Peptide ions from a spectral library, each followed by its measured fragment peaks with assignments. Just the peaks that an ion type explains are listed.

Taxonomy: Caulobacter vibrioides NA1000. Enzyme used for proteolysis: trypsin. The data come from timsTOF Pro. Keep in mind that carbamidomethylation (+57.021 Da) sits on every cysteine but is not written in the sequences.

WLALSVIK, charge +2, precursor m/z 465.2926
<peaks>
260.196: 0.167 y2
272.177: 0.200 a2
282.184: 0.140 int. LSV-H2O
300.193: 0.079 int. LSV
446.297: 0.256 y4
559.383: 0.197 y5
612.409: 0.035 y6-H2O
630.421: 1.000 y6
725.487: 0.035 y7-H2O
743.505: 0.523 y7
</peaks>
Reliability: 99%